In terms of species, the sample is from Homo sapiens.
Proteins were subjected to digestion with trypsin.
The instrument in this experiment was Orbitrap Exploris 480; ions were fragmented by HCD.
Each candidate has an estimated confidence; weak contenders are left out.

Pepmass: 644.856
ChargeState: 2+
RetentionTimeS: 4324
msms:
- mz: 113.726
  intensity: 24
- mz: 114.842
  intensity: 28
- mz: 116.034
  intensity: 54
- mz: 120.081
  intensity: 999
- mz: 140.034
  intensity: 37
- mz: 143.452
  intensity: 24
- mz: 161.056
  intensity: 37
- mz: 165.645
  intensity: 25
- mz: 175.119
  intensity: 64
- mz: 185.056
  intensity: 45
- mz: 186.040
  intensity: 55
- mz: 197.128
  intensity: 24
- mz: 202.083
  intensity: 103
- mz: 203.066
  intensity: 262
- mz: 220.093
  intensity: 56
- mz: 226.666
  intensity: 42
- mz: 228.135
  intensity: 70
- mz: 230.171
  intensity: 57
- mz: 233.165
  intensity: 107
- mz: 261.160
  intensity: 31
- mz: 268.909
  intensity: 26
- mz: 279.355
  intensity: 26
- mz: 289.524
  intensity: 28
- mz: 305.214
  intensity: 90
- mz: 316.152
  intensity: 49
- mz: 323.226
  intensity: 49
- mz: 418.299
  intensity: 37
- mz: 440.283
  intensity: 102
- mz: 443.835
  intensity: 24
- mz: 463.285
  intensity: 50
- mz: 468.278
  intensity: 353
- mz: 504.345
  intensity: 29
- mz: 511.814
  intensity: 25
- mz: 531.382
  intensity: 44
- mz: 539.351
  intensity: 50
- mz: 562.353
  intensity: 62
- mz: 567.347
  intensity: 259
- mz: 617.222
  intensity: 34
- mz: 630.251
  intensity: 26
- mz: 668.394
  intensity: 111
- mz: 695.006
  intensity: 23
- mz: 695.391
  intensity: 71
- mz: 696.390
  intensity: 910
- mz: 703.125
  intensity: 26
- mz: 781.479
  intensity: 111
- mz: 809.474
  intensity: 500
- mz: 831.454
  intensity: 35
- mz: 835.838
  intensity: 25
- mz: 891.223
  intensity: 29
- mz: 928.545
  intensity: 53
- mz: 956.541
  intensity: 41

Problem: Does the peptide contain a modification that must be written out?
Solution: Yes, the peptide bears a TMTpro tag on the N-terminus.

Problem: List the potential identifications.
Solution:
#1 (+304.21)-YVELFLNS, secure

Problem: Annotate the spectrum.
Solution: 120.08 [immonium F], 202.08 [y(2)-18], 203.07 [y(2)-17], 220.09 [y(2)], 228.14 [int. LN], 233.17 [int. LF-28], 261.16 [int. LF], 305.21 [cleaved tag], 316.15 [y(3)-17], 440.28 [a(1)], 468.28 [b(1)], 539.35 [a(2)], 567.35 [b(2)], 668.39 [a(3)], 696.39 [b(3)], 781.48 [a(4)], 809.47 [b(4)], 928.55 [a(5)], 956.54 [b(5)]

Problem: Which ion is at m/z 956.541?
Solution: The signal at m/z 956.541 is annotated b(5): the first 5 residues (YVELF), charge 1+.